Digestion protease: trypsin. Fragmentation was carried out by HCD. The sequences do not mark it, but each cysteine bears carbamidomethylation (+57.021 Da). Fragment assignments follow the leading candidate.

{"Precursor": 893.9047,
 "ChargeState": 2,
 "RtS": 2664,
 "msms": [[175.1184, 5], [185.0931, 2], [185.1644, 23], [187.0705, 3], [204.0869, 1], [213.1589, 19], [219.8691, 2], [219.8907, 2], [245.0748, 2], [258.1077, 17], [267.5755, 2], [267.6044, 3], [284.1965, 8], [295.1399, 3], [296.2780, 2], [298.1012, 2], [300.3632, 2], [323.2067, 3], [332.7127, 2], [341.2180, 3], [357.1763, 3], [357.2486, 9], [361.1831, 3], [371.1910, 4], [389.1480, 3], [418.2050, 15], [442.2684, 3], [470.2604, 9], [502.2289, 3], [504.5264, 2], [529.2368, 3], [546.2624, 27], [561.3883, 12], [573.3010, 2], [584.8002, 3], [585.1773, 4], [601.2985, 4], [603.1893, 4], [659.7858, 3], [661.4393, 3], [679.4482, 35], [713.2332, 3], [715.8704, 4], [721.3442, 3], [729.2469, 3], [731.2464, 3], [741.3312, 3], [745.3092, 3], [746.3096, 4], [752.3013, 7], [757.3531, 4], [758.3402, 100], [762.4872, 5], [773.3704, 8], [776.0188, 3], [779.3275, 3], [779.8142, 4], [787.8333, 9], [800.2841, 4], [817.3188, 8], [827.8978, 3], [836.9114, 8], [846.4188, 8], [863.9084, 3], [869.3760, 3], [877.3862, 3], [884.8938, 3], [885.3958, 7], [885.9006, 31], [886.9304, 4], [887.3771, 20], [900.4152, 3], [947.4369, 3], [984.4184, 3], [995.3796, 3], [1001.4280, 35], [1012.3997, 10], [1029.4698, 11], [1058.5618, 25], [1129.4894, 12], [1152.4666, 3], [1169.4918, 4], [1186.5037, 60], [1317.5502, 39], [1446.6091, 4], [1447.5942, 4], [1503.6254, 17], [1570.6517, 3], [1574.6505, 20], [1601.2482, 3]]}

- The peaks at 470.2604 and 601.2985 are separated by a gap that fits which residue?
  A difference of 131.0381 is observed; it matches methionine (M), residue mass 131.0405.

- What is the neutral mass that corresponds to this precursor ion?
  1785.795 Da, calculated as (m/z − 1.00728) × 2.

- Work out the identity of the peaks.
  y1 = 175.1184, a2 = 185.1644, internal GE = 187.0705, b2 = 213.1589, internal AGE = 258.1077, b3 = 284.1965, b4-H2O = 323.2067, b4 = 341.2180, internal VAGE = 357.1763, y3 = 361.1831, internal AGEM = 389.1480, y4 = 418.2050, a5 = 442.2684, b5 = 470.2604, y5-NH3 = 529.2368, y5 = 546.2624, b6 = 601.2985, y14 2+ = 752.3013, y7 = 758.3402, y15-NH3 2+ = 779.3275, y15 2+ = 787.8333, y8-H2O = 869.3760, precursor-H2O 2+ = 884.8938, precursor-NH3 2+ = 885.3958, y8 = 887.3771, b9 = 900.4152, y9 = 1001.4280, b10 = 1029.4698, y10 = 1129.4894, y11-NH3 = 1169.4918, y11 = 1186.5037, y12 = 1317.5502, y13 = 1446.6091, y14 = 1503.6254, y15 = 1574.6505

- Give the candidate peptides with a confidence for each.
  LVAGEMGQNEPDQGGQ(+0.98)R
Confidence in the match: 99%

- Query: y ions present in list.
  y1, y3, y4, y5, y7, y8, y9, y10, y11, y12, y13, y14 and y15.

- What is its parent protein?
  3-hydroxyacyl-CoA dehydrogenase type-2 (HSD17B10, Q99714), residues 131 to 147.

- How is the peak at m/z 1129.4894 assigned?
  m/z 1129.4894: y10, the last 10 residues (QNEPDQGGQR), charge 1+.

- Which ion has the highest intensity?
  You are looking at y7 at m/z 758.3402, which corresponds to the last 7 residues (PDQGGQR), charge 1+.